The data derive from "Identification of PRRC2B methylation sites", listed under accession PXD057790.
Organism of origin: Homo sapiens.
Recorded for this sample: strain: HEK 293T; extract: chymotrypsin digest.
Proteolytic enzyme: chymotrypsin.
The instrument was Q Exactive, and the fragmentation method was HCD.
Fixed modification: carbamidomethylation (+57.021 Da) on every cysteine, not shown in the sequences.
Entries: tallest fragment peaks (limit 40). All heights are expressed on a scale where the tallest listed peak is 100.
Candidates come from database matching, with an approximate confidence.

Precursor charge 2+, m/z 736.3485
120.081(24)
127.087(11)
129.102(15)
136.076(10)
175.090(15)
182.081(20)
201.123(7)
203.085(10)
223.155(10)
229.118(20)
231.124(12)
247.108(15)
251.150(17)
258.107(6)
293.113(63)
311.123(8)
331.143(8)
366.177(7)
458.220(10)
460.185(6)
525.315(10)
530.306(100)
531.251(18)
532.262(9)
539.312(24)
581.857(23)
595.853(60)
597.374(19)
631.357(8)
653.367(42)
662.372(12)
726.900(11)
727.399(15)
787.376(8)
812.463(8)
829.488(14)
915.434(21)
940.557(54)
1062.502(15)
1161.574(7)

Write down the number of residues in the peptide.
Peptide length = 12 residues.

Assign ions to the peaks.
182.081: y1 +Y
311.123: y2 +E
203.085: b2 +AM
331.143: b3 +Q
460.185: b4 +E
787.376: b7 +AKQ
915.434: b8 +Q
458.220: b8++
1062.502: b9 +F
1161.574: b10 +V
293.113: y2-H2O
175.090: a2
120.081: imm F
136.076: imm Y

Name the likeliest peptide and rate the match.
AMQEAKQQFVEY (0.99)

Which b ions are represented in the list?
b2, b3, b4, b7, b8, b9 and b10.

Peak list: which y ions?
y1 and y2.

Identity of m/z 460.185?
The peak at m/z 460.185 is b4: the first 4 residues (AMQE), charge 1+.

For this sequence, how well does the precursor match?
The computed m/z is 736.3479; the error is therefore +0.8 ppm.